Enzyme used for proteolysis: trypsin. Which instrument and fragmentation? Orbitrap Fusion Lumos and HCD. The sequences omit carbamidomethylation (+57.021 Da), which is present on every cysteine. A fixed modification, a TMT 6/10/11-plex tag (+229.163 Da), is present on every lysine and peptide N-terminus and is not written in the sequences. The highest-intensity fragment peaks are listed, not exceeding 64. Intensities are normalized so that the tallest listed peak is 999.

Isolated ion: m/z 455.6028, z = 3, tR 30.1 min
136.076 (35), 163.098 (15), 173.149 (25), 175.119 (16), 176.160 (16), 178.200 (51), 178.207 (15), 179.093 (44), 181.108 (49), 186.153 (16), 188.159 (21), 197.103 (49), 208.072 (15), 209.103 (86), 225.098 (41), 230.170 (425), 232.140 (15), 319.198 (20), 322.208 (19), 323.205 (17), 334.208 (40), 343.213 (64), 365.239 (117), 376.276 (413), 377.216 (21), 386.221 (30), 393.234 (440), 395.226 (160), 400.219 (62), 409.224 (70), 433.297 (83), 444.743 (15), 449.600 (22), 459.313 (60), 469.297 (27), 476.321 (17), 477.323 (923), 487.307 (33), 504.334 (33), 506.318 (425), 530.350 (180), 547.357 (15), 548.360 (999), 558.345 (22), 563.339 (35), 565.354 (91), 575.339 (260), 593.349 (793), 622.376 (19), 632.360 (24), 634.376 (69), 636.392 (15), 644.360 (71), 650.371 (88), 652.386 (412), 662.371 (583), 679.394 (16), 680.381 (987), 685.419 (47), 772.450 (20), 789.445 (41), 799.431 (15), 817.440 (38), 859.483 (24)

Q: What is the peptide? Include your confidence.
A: YLSSHATK 99%

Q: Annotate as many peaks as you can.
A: immonium Y at 136.08 | internal HA-CO at 181.11 | internal SH-CO at 197.10 | internal HA at 209.10 | internal SH at 225.10 | cleaved tag at 230.17 | y4-H2O++ at 334.21 | y4++ at 343.21 | a1 at 365.24 | y1 at 376.28 | b1 at 393.23 | b5-H2O++ at 400.22 | b5++ at 409.22 | b6++ at 444.74 | parent-H2O+++ at 449.60 | y2-H2O at 459.31 | y2 at 477.32 | b2 at 506.32 | y3-H2O at 530.35 | y3 at 548.36 | a3 at 565.35 | b3-H2O at 575.34 | b3 at 593.35 | a4 at 652.39 | b4-H2O at 662.37 | b4 at 680.38 | y4 at 685.42 | y5 at 772.45 | a5 at 789.45 | b5-H2O at 799.43 | b5 at 817.44 | y6 at 859.48

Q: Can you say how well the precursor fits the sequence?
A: Expected m/z 455.6028; deviation 0.0 ppm.

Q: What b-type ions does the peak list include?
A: b1, b2, b3, b4, b5 and b6.

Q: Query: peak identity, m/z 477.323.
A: m/z 477.323 is labelled y2, which refers to the last 2 residues (TK), charge 1+.

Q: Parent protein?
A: Ketosamine-3-kinase (Fn3krp, Q8K274), residues 95 to 102.